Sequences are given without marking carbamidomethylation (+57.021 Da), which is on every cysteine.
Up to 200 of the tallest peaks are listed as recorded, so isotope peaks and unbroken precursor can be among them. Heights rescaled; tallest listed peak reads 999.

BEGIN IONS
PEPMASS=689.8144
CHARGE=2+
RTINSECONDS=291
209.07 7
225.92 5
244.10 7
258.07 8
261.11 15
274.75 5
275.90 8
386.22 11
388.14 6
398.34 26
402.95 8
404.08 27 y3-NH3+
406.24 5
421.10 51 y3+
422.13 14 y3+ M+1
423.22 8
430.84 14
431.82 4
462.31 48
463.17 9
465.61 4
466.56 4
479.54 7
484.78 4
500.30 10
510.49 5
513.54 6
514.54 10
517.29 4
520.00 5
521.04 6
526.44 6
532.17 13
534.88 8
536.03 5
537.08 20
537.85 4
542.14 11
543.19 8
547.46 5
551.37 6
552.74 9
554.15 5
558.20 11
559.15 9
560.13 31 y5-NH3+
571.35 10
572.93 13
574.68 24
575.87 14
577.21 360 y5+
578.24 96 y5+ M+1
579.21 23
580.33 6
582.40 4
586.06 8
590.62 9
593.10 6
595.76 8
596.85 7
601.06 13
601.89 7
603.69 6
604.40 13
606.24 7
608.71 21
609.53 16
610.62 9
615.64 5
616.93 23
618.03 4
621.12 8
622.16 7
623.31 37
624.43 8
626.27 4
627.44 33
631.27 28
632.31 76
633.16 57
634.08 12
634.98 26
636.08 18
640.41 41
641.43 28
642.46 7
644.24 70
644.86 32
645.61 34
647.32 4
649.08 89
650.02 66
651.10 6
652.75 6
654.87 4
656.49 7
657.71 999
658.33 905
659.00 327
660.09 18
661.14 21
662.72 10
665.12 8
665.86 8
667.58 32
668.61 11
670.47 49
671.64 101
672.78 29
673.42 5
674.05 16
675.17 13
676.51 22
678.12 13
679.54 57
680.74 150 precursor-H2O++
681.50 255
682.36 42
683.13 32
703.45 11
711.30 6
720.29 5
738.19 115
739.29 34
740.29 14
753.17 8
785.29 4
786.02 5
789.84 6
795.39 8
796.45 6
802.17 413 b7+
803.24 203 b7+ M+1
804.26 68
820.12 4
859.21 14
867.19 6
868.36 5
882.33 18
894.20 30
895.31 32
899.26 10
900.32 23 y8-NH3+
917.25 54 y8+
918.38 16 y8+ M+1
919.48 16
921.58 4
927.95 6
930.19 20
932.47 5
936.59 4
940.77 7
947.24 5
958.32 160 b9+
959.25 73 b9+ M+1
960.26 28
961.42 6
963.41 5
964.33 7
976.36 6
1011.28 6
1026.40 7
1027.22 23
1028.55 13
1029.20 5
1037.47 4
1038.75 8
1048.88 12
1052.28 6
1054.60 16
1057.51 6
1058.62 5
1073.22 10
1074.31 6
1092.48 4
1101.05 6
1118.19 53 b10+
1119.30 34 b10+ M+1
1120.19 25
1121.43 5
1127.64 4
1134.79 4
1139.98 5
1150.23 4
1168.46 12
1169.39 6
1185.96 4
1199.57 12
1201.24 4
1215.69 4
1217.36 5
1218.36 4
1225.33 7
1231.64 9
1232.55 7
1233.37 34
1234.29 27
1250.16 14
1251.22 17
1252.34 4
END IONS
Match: M[Oxidation]SARPQDGVCNK
ID confidence: confident
Precursor error: +1.0 ppm
Matched intensity: 25%
Backbone bonds with an ion: 4 of 11
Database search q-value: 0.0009
Observed mass: 1377.614 Da
Order not fixed by the main ion series: M1-R4, P5-D7, G8-V9, N11-K12

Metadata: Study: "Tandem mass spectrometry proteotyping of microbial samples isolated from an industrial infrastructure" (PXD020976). Cleaved with trypsin. Run on LTQ Orbitrap. MS2 resolution: low (0.5 m/z tolerance).